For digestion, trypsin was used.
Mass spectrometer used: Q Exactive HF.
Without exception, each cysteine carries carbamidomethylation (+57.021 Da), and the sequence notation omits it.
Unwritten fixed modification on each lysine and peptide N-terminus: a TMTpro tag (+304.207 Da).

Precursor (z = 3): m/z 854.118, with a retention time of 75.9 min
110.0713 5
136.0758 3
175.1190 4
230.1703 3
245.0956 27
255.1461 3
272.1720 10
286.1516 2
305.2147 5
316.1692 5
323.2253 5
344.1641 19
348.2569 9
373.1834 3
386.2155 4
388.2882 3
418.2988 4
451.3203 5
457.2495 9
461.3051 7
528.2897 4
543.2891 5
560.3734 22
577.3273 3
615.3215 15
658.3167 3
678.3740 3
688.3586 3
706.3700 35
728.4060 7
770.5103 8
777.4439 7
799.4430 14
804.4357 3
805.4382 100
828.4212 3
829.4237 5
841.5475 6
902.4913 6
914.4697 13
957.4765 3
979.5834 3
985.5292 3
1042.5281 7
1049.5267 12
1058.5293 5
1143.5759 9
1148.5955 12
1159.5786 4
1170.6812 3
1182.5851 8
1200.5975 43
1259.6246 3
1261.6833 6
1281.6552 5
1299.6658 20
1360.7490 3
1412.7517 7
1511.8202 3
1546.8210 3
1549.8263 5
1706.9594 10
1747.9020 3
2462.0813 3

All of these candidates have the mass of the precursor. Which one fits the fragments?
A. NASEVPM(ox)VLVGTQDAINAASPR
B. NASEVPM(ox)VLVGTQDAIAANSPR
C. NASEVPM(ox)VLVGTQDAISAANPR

It is C, NASEVPM(ox)VLVGTQDAISAANPR. Matched b and y ions stand at 20 for A, 20 for B and 23 for C.

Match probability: 99%
Assigned peaks: 175.1190 is y_1, 245.0956 is int. PM(ox), 255.1461 is y_2-NH3, 272.1720 is y_2, 305.2147 is tag ion, 344.1641 is int. VPM(ox), 386.2155 is y_3, 457.2495 is y_4, 528.2897 is y_5, 577.3273 is b_3, 615.3215 is y_6, 678.3740 is a_4, 688.3586 is b_4-H2O, 706.3700 is b_4, 728.4060 is y_7, 777.4439 is a_5, 799.4430 is y_8, 805.4382 is b_5, 902.4913 is b_6, 914.4697 is y_9, 985.5292 is b_7-CH4SO, 1042.5281 is y_10, 1049.5267 is b_7, 1143.5759 is y_11, 1148.5955 is b_8, 1182.5851 is y_12-H2O, 1200.5975 is y_12, 1261.6833 is b_9, 1281.6552 is y_13-H2O, 1299.6658 is y_13, 1360.7490 is b_10, 1412.7517 is y_14, 1511.8202 is y_15